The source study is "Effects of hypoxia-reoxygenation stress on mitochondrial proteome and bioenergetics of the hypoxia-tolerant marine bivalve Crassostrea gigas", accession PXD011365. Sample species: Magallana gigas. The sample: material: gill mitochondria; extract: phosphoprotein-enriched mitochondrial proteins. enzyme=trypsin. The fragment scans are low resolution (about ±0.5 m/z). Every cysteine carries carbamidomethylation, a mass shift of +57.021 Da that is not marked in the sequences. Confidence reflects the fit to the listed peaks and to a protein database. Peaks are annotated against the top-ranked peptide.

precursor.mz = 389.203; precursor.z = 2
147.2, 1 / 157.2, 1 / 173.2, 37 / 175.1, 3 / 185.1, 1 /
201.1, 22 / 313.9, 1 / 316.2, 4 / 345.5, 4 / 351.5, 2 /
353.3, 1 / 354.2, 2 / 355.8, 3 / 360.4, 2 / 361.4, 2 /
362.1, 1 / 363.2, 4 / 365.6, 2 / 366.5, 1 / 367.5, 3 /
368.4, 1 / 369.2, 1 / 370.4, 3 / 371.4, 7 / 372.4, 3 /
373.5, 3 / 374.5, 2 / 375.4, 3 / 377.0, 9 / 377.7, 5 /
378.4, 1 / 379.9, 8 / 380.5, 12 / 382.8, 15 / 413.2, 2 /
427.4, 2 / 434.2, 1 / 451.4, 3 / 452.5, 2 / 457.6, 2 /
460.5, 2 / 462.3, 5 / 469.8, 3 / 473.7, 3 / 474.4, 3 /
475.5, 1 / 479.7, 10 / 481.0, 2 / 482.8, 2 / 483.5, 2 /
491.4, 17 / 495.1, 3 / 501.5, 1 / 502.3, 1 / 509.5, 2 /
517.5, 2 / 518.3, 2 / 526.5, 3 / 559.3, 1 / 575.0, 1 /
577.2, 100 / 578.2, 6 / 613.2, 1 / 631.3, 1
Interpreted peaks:
m/z 462.3: y4
m/z 577.2: y5
m/z 201.1: b2
m/z 316.2: b3
m/z 173.2: a2
m/z 380.5: prec-H2O++
m/z 578.2: y5 13C
Peptide call: SLDSVEK
Match confidence: 95%
Lower-ranked matches: AELSTEK (confidence 5%)
More than one peptide fits the precursor and some of the fragments.
Modifications: none
Explained intensity: 52%
Bonds covered: 2 of 6
Measured neutral mass: 776.391 Da